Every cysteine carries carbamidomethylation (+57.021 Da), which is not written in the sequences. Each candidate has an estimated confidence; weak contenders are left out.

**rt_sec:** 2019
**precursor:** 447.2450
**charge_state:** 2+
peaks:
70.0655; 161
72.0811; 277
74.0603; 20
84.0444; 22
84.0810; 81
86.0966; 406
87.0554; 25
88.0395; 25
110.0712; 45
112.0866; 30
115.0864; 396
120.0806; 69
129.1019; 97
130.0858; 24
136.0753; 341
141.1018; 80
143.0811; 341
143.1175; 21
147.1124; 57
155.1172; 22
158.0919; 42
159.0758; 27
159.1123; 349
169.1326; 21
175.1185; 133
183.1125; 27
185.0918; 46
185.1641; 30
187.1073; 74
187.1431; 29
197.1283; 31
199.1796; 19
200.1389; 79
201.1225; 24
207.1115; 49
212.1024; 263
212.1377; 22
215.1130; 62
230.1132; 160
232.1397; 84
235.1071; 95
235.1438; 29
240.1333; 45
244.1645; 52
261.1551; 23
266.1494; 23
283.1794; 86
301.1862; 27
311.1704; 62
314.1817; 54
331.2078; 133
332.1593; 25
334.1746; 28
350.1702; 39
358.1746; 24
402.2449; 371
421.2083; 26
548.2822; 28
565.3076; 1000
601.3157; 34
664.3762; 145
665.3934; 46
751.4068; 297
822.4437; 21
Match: AASVYAVGR
Reliability: 0.99
Elemental formula: C39H64N12O12
Mass error: -1.4 ppm
Neutral mass: 892.475 Da
Ion assignments:
V immonium	72.0811
R-NH3 immonium	112.0866
a2	115.0864
Y immonium	136.0753
b2	143.0811
y1-NH3	158.0919
internal AS	159.0758
internal SV-CO	159.1123
y1	175.1185
internal SV	187.1073
internal YA-CO	207.1115
b3-H2O	212.1024
y2-NH3	215.1130
b3	230.1132
y2	232.1397
internal YA	235.1071
b4-H2O	311.1704
y3-NH3	314.1817
y3	331.2078
internal SVY-H2O	332.1593
internal VYA	334.1746
internal SVY	350.1702
y4	402.2449
internal ASVY	421.2083
y5-NH3	548.2822
y5	565.3076
y6	664.3762
y7	751.4068
y8	822.4437

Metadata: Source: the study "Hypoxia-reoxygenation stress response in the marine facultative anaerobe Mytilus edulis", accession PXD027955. The sample analysed here came from Mytilus edulis. Protein cleavage by trypsin. Source instrument: Q Exactive.